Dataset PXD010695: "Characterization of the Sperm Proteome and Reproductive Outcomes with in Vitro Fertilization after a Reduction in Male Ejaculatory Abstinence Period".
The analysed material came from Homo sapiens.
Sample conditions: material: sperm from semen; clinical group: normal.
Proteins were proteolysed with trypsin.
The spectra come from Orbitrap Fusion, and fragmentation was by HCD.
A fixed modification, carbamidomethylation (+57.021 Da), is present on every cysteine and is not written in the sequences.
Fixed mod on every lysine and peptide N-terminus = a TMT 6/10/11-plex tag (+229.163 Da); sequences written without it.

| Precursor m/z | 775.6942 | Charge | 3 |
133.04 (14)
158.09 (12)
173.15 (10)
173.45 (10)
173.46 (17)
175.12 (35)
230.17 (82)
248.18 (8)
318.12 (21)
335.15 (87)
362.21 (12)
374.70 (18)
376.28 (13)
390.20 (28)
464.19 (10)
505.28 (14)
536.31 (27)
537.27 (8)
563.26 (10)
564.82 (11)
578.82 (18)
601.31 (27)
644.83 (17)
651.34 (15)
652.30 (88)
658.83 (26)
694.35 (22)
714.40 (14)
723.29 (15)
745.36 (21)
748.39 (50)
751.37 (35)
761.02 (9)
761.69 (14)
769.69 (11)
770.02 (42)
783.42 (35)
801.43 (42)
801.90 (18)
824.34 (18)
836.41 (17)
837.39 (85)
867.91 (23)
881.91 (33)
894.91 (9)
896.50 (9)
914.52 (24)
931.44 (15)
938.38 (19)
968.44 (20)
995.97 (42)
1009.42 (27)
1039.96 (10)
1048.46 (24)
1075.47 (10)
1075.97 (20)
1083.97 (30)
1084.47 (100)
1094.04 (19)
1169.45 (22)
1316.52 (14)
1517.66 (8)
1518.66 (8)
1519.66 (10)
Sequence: CFDKFCANTCVECR 0.99
Elemental formula: C91[13C]8H155N25[15N]2O29S4
Error: +1.4 ppm
Intensity explained: 58%
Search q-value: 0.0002
From protein: Four and a half LIM domains protein 1 (FHL1, Q13642)
Observed mass: 2324.061 Da
Marked peaks: y1 +R (175.12), y2 +C (335.15), y3 +E (464.19), y4 +V (563.26), y5 +C (723.29), y6 +T (824.34), y7 +N (938.38), y8 +A (1009.42), y9 +C (1169.45), y10 +F (1316.52), y11++ +K (837.39), y12++ +D (894.91), y13++ +F (968.44), b1 +C (390.20), b2 +F (537.27), b3 +D (652.30), b4++ +K (505.28), b5++ +F (578.82), b6++ +C (658.83), b7++ +A (694.35), b8++ +N (751.37), b9++ +T (801.90), b10++ +C (881.91), b11++ +V (931.44), b12++ +E (995.97), y1-NH3 (158.09), y2-NH3 (318.12), a1 (362.21), precursor-H2O+++ (769.69), precursor-NH3+++ (770.02), immonium C(cam) (133.04), cleaved tag (230.17)
Probable second peptide in the scan: ENQLSLPDQSYKDTSSTPDCK, 4+, precursor 775.90. Ions: y1 (376.28), y2 (536.31), b3 (601.31), y3 (651.34), b4 (714.40), y4 (748.39), b5 (801.43), b6 (914.52)